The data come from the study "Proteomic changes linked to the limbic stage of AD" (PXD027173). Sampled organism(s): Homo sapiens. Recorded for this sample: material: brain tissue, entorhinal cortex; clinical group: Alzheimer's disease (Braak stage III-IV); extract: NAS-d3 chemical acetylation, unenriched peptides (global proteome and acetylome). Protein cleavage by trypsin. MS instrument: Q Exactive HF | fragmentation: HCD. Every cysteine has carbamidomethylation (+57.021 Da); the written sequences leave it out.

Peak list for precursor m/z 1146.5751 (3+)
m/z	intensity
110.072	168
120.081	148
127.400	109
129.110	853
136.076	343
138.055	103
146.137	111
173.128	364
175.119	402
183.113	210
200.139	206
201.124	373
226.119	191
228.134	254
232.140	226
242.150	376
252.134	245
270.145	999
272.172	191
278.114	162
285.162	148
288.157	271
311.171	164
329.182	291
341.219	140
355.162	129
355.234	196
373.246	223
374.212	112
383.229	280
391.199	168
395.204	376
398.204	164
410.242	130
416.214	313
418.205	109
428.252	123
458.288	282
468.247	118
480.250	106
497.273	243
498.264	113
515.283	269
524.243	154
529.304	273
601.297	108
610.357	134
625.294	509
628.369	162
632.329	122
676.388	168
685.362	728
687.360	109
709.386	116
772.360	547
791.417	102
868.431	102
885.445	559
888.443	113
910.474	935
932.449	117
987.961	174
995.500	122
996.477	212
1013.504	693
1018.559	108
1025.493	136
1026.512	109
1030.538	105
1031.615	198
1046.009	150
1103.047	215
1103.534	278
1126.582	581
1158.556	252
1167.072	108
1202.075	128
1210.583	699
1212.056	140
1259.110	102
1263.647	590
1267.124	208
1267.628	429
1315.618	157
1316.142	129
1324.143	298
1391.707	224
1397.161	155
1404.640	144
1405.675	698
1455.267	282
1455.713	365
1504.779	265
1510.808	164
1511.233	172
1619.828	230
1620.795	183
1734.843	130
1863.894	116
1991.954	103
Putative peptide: ISSIQVYNLSQNVQEDDLQHLQLFTEYGR
Conf.: very strong
Not ruled out: nothing close
Chemical formula: C151H233N41O51
Intensity explained: 66%
Source protein: Atlastin-1 (ATL1, Q8WXF7)
Protein positions: 170-198
Species: Homo sapiens
Measured neutral mass: 3436.703 Da
Peak annotations: y1 175.12 | y2 232.14 | y3 395.20 | y4 524.24 | y5 625.29 | y6 772.36 | y7 885.45 | y8 1013.50 | y9 1126.58 | y10 1263.65 | y10^2 632.33 | y11 1391.71 | y12 1504.78 | y13 1619.83 | y14 1734.84 | y15 1863.89 | y15^2 932.45 | y16 1991.95 | y16^2 996.48 | y17^2 1046.01 | y18^2 1103.05 | y19^2 1167.07 | y20^2 1210.58 | y21^2 1267.12 | y22^2 1324.14 | y23^2 1405.68 | b2 201.12 | b3 288.16 | b5 529.30 | b6 628.37 | b9 1018.56 | y7-NH3 868.43 | y8-H2O 995.50 | y11-H2O^2 687.36 | y16-NH3^2 987.96 | y19-NH3^2 1158.56 | y20-NH3^2 1202.08 | y22-NH3^2 1315.62 | y23-NH3^2 1397.16 | b2-H2O 183.11 | b3-H2O 270.15 | b4-H2O 383.23 | b6-H2O 610.36 | b8-NH3 888.44 | a2 173.13 | int QV-CO 200.14 | int QV 228.13 | int IQ 242.15 | int YN 278.11 | int SIQ-H2O 311.17 | int SIQ 329.18 | int IQV 341.22 | int LQL 355.23 | int QVY 391.20 | int SSIQ 416.21 | int SIQV 428.25 | imm. H 110.07 | imm. F 120.08 | imm. Y 136.08 | y21^2 13C 1267.63